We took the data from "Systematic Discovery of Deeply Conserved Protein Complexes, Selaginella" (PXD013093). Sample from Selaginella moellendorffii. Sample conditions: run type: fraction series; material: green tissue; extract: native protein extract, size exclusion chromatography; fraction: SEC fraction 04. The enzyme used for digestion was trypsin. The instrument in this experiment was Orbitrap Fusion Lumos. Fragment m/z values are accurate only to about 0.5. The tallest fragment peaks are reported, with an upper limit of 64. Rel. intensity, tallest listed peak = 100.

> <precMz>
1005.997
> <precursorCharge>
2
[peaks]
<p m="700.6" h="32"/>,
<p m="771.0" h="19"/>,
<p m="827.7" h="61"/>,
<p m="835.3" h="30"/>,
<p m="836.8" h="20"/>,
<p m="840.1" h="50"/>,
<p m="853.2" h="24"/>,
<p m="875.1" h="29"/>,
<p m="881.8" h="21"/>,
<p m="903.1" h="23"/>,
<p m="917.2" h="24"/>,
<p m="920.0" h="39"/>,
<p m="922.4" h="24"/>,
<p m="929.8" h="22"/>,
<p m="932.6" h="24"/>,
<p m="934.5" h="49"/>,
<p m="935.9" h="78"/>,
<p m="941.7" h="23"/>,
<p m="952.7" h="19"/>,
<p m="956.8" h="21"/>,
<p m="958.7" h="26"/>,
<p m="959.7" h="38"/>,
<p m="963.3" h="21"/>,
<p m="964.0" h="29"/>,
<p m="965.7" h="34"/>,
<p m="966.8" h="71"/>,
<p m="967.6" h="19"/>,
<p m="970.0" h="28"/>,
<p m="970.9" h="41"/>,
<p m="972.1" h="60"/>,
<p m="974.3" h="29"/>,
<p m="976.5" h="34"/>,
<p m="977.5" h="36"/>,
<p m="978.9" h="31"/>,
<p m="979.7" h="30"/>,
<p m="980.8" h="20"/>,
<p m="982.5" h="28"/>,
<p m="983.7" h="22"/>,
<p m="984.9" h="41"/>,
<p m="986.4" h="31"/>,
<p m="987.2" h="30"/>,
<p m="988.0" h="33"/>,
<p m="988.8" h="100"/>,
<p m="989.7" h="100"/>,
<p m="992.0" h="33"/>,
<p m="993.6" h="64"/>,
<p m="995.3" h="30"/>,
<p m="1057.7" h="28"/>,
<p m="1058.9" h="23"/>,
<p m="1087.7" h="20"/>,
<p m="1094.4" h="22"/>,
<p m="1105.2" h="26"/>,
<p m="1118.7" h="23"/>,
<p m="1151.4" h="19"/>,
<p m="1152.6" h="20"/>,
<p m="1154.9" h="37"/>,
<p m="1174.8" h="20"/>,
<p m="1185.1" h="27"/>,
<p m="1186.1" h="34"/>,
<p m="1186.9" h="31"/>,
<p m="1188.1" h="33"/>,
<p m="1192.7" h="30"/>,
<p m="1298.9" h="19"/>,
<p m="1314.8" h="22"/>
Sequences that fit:
* [-17.0265]-QVEDEEIKVEEPQQLSK, high
Formula: C86H139N21O34; Share of listed intensity explained: 5%; Observed mass: 2009.979 Da
Explained peaks: y6 = 700.6; y9 = 1057.7; y9 isotope = 1058.9; y11 = 1298.9